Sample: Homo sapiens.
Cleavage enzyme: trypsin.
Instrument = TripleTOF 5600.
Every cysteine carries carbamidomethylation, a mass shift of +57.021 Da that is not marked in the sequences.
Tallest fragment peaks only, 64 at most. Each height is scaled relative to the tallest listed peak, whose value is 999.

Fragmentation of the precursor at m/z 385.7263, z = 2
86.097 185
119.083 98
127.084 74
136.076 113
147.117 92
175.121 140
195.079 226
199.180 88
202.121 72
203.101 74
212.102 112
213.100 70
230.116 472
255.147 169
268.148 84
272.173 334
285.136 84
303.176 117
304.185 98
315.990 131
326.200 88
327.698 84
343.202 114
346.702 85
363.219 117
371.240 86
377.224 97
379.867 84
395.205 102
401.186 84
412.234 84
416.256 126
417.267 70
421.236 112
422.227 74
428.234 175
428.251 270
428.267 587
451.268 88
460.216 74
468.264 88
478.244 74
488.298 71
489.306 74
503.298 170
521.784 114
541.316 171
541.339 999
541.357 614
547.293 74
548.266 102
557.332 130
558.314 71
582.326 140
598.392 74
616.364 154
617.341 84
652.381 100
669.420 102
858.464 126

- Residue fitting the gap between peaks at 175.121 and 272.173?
  Taking the difference yields 97.052, in agreement with proline (P), residue mass 97.053.

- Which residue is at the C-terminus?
  Arginine (R).

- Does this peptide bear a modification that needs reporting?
  The answer is no.

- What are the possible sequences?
  TQLGVPR (very strong, 99%)

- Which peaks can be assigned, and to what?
  86.097 → immonium L/I
175.121 → y(1)
202.121 → a(2)
212.102 → b(2)-H2O
230.116 → b(2)
255.147 → y(2)-NH3
272.173 → y(2)
343.202 → b(3)
371.240 → y(3)
377.224 → precursor-NH3²⁺
428.267 → y(4)
541.357 → y(5)
652.381 → y(6)-NH3
669.420 → y(6)

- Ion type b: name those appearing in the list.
  b2 and b3.